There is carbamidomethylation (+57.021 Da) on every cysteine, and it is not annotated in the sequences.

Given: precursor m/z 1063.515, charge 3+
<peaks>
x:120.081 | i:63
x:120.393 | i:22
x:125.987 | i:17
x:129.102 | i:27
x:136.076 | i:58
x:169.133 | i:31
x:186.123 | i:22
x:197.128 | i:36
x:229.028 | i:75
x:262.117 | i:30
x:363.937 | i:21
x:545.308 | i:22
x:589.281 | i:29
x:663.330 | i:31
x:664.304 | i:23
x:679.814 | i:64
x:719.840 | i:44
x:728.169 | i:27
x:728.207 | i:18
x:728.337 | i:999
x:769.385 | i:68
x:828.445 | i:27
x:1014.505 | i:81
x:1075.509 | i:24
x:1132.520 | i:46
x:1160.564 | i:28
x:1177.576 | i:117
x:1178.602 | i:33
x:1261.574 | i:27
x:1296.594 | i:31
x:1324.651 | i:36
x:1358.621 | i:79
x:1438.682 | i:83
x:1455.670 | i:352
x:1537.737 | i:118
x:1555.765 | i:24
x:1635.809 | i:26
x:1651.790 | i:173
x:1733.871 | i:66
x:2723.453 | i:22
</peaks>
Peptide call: KLLSQEEGEYFNVPVPPEGSEANEELRQ [high]
Mods: none | Molecular formula: C139H214N36O50 | Calculated monoisotopic mass: 3187.5310 Da | Share of listed intensity explained: 87% | Bond coverage: 12 of 27 | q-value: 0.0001 | Protein: Protein kinase C beta type (PRKCB, P05771) | Precursor neutral mass: 3187.523 Da | Stretches of unproven order: K1-E7, G8-E9, P14-V15, S20-E24, E25-Q28
Explained peaks:
mz,ion
545.31,y4
1075.51,y9
1132.52,y10
1261.57,y11
1358.62,y12
679.81,y12++
1455.67,y13
728.34,y13++
1651.79,y15
828.45,b7
1014.51,b9
1177.58,b10
589.28,b10++
1324.65,b11
1438.68,b12
719.84,b12++
1537.74,b13
769.39,b13++
1733.87,b15
169.13,b3-H2O++
1160.56,b10-NH3
197.13,int. VP
262.12,int. FN
120.08,Imm-F
136.08,Imm-Y

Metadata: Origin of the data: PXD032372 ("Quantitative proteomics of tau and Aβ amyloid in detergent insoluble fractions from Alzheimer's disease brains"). Sample source (organism): Homo sapiens. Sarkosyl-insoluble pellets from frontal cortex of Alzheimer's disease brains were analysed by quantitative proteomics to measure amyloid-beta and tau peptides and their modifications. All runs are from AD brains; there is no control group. Experimental condition: material: frontal cortex; clinical group: Alzheimer's disease. Digestion protease: Lys-N. Peptides were fragmented with HCD and the spectra were recorded on Orbitrap Eclipse.